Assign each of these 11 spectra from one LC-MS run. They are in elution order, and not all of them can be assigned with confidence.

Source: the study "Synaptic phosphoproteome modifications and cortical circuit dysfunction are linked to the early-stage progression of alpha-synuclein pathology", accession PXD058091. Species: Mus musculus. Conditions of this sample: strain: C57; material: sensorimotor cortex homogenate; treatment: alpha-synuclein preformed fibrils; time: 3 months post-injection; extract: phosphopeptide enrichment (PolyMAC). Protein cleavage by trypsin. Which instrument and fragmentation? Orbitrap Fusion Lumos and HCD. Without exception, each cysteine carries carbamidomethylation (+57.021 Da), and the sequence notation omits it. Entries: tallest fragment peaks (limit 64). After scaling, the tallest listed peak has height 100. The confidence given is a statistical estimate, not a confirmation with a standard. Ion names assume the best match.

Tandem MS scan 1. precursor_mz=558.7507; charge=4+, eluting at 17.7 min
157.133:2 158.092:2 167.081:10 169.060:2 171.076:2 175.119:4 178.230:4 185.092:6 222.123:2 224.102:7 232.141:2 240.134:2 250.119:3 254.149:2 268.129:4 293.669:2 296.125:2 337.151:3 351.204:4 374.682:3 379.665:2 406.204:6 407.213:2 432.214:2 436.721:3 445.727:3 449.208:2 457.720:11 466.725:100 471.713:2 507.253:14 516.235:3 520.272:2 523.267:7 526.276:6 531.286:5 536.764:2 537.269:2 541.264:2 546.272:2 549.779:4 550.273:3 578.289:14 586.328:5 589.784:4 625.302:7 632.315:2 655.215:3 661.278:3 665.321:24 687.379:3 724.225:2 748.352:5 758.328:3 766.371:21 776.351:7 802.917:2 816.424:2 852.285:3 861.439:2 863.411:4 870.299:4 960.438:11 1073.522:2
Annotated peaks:
175.119 → y1
232.141 → y2
531.286 → y5
861.439 → y8
546.272 → y10²⁺
589.784 → y11²⁺
625.302 → y12²⁺
655.215 → b5
870.299 → b7
158.092 → y1-NH3
1073.522 → y10-H2O
537.269 → y10-H2O²⁺
724.225 → b6-H2O
852.285 → b7-H2O
Ranked matches:
* RDS[+79.9663]SESQLASTESDKPTTGR (prob. 45%)
* RDSS[+79.9663]ESQLASTESDKPTTGR (prob. 40%)
* something else (prob. 15%)
Species: Mus musculus

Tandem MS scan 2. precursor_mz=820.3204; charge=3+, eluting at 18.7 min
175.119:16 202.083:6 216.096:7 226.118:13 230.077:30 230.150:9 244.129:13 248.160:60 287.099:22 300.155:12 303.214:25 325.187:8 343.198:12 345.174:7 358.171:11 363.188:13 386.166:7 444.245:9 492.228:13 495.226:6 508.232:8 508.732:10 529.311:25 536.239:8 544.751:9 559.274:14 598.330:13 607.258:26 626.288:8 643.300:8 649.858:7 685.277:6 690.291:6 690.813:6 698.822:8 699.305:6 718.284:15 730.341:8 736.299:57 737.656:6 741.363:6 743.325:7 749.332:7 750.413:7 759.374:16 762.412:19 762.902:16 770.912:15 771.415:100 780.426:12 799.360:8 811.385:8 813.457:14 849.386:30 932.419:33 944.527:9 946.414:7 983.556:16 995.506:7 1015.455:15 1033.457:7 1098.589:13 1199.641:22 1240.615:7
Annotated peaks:
248.160 → y2
363.188 → y3
492.228 → y4
607.258 → y5
736.299 → y6
849.386 → y7
230.077 → b2
287.099 → b3
386.166 → b4
643.300 → b6
730.341 → b7
946.414 → b9
230.150 → y2-H2O
345.174 → y3-H2O
718.284 → y6-H2O
932.419 → y8-H3PO4
1033.457 → y9-H3PO4
626.288 → b6-NH3
799.360 → b8-H2O
202.083 → a2
358.171 → a4
444.245 → int(VKES)
Ranked matches:
* NDGVKESSES[+79.9663]TNTT[+79.9663]IEDEDTK (prob. 35%)
* NDGVKESSES[+79.9663]TNT[+79.9663]TIEDEDTK (prob. 20%)
* NDGVKESSEST[+79.9663]NTT[+79.9663]IEDEDTK (prob. 15%)
* NDGVKESSEST[+79.9663]NT[+79.9663]TIEDEDTK (prob. 10%)
* something else (prob. 20%)

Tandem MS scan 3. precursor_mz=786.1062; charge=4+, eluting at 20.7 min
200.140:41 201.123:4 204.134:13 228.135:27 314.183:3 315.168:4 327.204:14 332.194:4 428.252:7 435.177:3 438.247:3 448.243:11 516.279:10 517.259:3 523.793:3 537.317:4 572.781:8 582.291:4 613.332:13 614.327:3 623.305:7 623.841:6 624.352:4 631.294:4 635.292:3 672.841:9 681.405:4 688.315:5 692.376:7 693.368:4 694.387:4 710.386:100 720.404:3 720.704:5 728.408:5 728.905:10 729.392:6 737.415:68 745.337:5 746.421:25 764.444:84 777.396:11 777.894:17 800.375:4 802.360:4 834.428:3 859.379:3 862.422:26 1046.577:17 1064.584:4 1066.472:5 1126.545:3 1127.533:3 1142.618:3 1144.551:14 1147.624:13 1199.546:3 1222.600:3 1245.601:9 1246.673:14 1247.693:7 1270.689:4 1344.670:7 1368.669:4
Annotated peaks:
631.294 → y9
688.315 → y10
745.337 → y11
802.360 → y12
859.379 → y13
1199.546 → y30²⁺
448.243 → b4-H3PO4
Ranked matches:
* RAHT[+79.9663]PTPGIYMGRPTHSGGGGGGGGGGGGGGGGGGR (prob. 40%)
* RAHTPT[+79.9663]PGIYMGRPTHSGGGGGGGGGGGGGGGGGGR (prob. 15%)
* something else (prob. 45%)

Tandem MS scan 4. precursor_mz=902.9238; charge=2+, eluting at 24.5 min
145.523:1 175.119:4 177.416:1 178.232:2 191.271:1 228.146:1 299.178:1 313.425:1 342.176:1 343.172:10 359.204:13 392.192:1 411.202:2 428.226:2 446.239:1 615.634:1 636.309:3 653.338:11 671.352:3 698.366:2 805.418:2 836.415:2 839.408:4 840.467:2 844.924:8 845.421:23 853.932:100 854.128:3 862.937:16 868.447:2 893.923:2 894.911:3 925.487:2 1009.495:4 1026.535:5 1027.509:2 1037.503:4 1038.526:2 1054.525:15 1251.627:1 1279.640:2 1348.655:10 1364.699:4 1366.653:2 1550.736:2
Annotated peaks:
175.119 → y1
359.204 → y3
228.146 → b2
343.172 → b3
698.366 → b6
925.487 → b9
1054.525 → b10
1279.640 → b12
342.176 → y3-NH3
428.226 → y4-H3PO4
653.338 → y6-H3PO4
839.408 → y8-H3PO4
1009.495 → y10-H3PO4
1364.699 → y13-H3PO4
1037.503 → b10-NH3
1348.655 → b13-H3PO4
1026.535 → a10
853.932 → p-H3PO4²⁺
893.923 → p-H2O²⁺
Ranked matches:
* RADLNQGIGEPQS[+79.9663]PSR (prob. 99%)
Calculated mass: 1803.8265 Da; Bonds covered: 8 of 15; Species: Mus musculus; Residues the ladder does not order: R1-A2, L4-Q6, G7-G9, P11-Q12, P14-S15

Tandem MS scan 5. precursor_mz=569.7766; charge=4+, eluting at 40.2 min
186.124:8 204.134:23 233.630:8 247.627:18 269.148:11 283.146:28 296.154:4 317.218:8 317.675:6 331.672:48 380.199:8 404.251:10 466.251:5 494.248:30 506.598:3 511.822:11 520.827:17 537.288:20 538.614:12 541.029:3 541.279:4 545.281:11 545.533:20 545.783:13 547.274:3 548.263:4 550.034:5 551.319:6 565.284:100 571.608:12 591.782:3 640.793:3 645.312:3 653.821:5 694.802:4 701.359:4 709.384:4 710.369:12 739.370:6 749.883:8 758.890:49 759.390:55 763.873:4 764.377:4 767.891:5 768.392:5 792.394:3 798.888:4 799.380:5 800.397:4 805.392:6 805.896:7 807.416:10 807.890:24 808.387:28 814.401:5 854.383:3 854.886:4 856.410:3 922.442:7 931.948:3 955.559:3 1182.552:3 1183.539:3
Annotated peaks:
204.134 → y2
317.218 → y3
404.251 → y4
551.319 → y5
709.384 → y7
856.410 → y15²⁺
494.248 → b4
247.627 → b4²⁺
565.284 → b5
283.146 → b5²⁺
331.672 → b6²⁺
759.390 → b7
380.199 → b7²⁺
186.124 → y2-H2O
653.821 → y12-H3PO4²⁺
710.369 → y13-H3PO4²⁺
758.890 → y14-H3PO4²⁺
807.416 → y15-H3PO4²⁺
547.274 → b5-H2O
548.263 → b5-NH3
645.312 → b6-NH3
763.873 → b14-H3PO4²⁺
814.401 → b15-H3PO4²⁺
854.383 → b15-H2O²⁺
466.251 → a4
537.288 → a5
545.281 → p-H3PO4⁴⁺
739.370 → int(PLQRED)
545.533 → p-H3PO4⁴⁺ 13C
545.783 → p-H3PO4⁴⁺ 13C2
764.377 → b14-H3PO4²⁺ 13C
854.886 → b15-H2O²⁺ 13C
Ranked matches:
* HRAEAPPLQREDS[+79.9663]GTFSLGK (prob. 95%)
Calculated mass: 2275.0747 Da; Bonds covered: 9 of 19; Species: Mus musculus; Residues the ladder does not order: H1-E4, L8-S13, G14-T15, G19-K20

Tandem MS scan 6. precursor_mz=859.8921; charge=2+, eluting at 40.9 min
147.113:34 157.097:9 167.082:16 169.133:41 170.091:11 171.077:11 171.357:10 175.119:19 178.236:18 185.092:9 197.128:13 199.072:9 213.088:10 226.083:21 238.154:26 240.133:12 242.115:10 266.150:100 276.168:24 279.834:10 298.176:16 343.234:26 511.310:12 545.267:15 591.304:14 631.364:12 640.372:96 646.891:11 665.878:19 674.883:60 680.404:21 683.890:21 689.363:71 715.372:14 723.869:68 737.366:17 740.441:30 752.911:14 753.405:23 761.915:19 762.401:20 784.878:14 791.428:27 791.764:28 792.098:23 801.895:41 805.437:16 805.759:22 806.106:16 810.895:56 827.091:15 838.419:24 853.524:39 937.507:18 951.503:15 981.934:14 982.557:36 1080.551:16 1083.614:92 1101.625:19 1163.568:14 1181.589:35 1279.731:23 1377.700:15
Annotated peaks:
147.113 → y1
343.234 → y3
737.366 → y6
838.419 → y7
951.503 → y8
1080.551 → y9
1181.589 → y10
591.304 → y10²⁺
1377.700 → y12
689.363 → y12²⁺
740.441 → y7-H3PO4
853.524 → y8-H3PO4
982.557 → y9-H3PO4
1083.614 → y10-H3PO4
1163.568 → y10-H2O
1279.731 → y12-H3PO4
640.372 → y12-H3PO4²⁺
723.869 → y13-H3PO4²⁺
810.895 → p-H3PO4²⁺
169.133 → int(PV-CO)
197.128 → int(PV)
298.176 → int(PVT)
Ranked matches:
* SSS[+79.9663]PVTELTARS[+79.9663]PVK (prob. 65%)
* S[+79.9663]SSPVTELTARS[+79.9663]PVK (prob. 20%)
* SS[+79.9663]SPVTELTARS[+79.9663]PVK (prob. 10%)
Species: Mus musculus

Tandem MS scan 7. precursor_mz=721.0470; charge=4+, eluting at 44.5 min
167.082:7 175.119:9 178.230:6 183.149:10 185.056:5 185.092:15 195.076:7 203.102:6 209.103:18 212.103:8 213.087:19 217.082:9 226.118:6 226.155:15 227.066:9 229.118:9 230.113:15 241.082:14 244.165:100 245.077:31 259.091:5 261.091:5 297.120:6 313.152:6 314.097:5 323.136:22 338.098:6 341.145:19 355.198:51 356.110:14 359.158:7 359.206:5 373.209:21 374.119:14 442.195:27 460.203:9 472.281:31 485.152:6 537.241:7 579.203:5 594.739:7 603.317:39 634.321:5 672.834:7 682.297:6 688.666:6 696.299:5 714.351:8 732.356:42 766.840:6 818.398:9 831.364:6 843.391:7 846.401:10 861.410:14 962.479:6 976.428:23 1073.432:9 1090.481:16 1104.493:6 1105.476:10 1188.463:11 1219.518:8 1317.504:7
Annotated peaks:
244.165 → y2
373.209 → y3
472.281 → y4
603.317 → y5
732.356 → y6
861.410 → y7
976.428 → y8
1105.476 → y9
359.158 → b3
460.203 → b4
226.155 → y2-H2O
355.198 → y3-H2O
714.351 → y6-H2O
843.391 → y7-H2O
1317.504 → y22-NH3²⁺
213.087 → b2-H2O
341.145 → b3-H2O
442.195 → b4-H2O
203.102 → a2
212.103 → int(TQ-H2O)
217.082 → int(ED-CO)
227.066 → int(ED-H2O)
229.118 → int(VE)
230.113 → int(TQ)
241.082 → int(EE-H2O)
245.077 → int(ED)
259.091 → int(EE)
261.091 → int(EM)
356.110 → int(EED-H2O)
374.119 → int(EED)
Ranked matches:
* ETQTPLATHQS[+79.9663]EEDEEDEEMVEPK (prob. 50%)
* ETQTPLAT[+79.9663]HQSEEDEEDEEMVEPK (prob. 30%)
* ETQT[+79.9663]PLATHQSEEDEEDEEMVEPK (prob. 5%)
Species: Mus musculus

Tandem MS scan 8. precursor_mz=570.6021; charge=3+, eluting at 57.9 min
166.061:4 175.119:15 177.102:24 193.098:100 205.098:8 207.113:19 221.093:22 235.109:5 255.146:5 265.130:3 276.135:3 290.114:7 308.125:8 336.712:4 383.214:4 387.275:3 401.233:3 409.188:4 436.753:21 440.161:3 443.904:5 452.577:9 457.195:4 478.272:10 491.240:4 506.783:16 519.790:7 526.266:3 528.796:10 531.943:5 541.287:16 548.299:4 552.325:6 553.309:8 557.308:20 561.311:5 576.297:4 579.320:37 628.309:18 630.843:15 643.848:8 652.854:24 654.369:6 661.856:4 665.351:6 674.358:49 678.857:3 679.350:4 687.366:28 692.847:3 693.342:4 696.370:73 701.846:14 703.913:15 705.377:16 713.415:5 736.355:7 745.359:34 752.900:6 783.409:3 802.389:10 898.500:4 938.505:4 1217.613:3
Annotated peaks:
175.119 → y1
387.275 → y3
336.712 → y5²⁺
401.233 → y6²⁺
436.753 → y7²⁺
628.309 → y10²⁺
701.846 → y11²⁺
745.359 → y12²⁺
221.093 → b2
308.125 → b3
478.272 → y8-H3PO4²⁺
528.796 → y9-H3PO4²⁺
579.320 → y10-H3PO4²⁺
652.854 → y11-H3PO4²⁺
696.370 → y12-H3PO4²⁺
736.355 → y12-H2O²⁺
290.114 → b3-H2O
193.098 → a2
207.113 → int(SF-CO)
235.109 → int(SF)
Ranked matches:
* GYSFTTT[+79.9663]AEREIVR (prob. 90%)
* GYSFTT[+79.9663]TAEREIVR (prob. 10%)
Calculated mass: 1708.7822 Da; Bonds covered: 8 of 13; Residues the ladder does not order: G1-Y2, T5-T7, R10-E11, I12-V13

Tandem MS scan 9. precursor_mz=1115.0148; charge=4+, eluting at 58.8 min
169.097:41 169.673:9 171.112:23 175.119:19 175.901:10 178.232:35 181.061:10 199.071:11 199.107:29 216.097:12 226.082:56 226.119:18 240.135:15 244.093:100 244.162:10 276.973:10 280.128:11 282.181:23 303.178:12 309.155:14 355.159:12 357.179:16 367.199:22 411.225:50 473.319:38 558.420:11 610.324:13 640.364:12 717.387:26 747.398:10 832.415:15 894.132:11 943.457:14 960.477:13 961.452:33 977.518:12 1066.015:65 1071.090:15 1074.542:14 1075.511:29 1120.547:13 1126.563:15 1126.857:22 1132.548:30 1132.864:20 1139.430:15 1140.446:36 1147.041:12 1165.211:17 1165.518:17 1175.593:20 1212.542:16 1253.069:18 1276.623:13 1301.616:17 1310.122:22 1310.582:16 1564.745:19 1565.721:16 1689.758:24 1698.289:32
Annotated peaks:
175.119 → y1
473.319 → y4
717.387 → y6
832.415 → y7
961.452 → y8
1074.542 → y9
1175.593 → y10
1564.745 → y14
244.093 → b2
357.179 → b3
1253.069 → y23-NH3²⁺
1698.289 → y31-NH3²⁺
226.082 → b2-H2O
216.097 → a2
282.181 → int(PAL)
355.159 → int(EPQ)
411.225 → int(PALE)
640.364 → int(PQTTVI)
Ranked matches:
* ENIPT[+79.9663]PALEPQTTVIHNPDGNKESTESSNTTIEDEDVKAR (prob. 55%)
* ENIPTPALEPQTTVIHNPDGNKES[+79.9663]TESSNTTIEDEDVKAR (prob. 10%)
* ENIPTPALEPQTT[+79.9663]VIHNPDGNKESTESSNTTIEDEDVKAR (prob. 10%)
* ENIPTPALEPQT[+79.9663]TVIHNPDGNKESTESSNTTIEDEDVKAR (prob. 10%)
* something else (prob. 15%)
Species: Mus musculus

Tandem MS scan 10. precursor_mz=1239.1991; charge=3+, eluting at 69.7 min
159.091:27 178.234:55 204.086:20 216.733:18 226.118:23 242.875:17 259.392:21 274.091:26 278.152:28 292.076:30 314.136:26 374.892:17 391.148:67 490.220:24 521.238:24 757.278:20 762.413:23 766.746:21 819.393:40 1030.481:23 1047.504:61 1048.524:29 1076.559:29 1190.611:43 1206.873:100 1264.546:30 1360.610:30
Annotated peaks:
278.152 → y2
521.238 → y5
762.413 → y7
819.393 → b7
1047.504 → b9
1360.610 → y12-H2O
1030.481 → b9-NH3
159.091 → imm. W
Ranked matches:
* REFITGDVEPTDAESAWHS[+79.9663]ENEEEDKLAGDMK (prob. 30%)
* REFITGDVEPTDAES[+79.9663]AWHSENEEEDKLAGDMK (prob. 25%)
* REFITGDVEPT[+79.9663]DAESAWHSENEEEDKLAGDMK (prob. 5%)
* something else (prob. 40%)

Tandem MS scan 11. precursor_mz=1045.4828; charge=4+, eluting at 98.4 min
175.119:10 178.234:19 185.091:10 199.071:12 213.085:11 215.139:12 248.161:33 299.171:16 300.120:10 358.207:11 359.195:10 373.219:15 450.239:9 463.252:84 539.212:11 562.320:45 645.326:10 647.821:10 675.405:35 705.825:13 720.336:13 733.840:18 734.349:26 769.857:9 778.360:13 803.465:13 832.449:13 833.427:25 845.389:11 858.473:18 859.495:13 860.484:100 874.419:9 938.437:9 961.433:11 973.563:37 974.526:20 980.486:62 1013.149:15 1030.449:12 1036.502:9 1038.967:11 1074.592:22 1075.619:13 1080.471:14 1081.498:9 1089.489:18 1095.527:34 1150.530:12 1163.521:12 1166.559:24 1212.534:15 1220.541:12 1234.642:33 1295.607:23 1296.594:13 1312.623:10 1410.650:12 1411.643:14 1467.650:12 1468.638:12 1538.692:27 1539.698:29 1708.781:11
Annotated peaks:
248.161 → y2
463.252 → y4
562.320 → y5
675.405 → y6
803.465 → y7
860.484 → y8
973.563 → y9
1234.642 → y11
1312.623 → b11
778.360 → b14²⁺
358.207 → y3-H2O
359.195 → y3-NH3
450.239 → b4-NH3
832.449 → b7-H2O
833.427 → b7-NH3
980.486 → b8-NH3
1095.527 → b9-NH3
1166.559 → b10-NH3
1295.607 → b11-NH3
647.821 → b11-H2O²⁺
1410.650 → b12-NH3
705.825 → b12-NH3²⁺
1467.650 → b13-NH3
733.840 → b13-H2O²⁺
1538.692 → b14-NH3
769.857 → b14-NH3²⁺
185.091 → int(PS)
215.139 → int(TL)
299.171 → int(LGQ)
1411.643 → b12-NH3 13C
1539.698 → b14-NH3 13C
Ranked matches:
* QPLQFHVFDAEDGATS[+79.9663]PSSDTFLGSTECTLGQIVSQTK (prob. 40%)
* QPLQFHVFDAEDGATSPS[+79.9663]SDTFLGSTECTLGQIVSQTK (prob. 10%)
* QPLQFHVFDAEDGATSPSS[+79.9663]DTFLGSTECTLGQIVSQTK (prob. 10%)
* QPLQFHVFDAEDGATSPSSDTFLGS[+79.9663]TECTLGQIVSQTK (prob. 10%)
* something else (prob. 30%)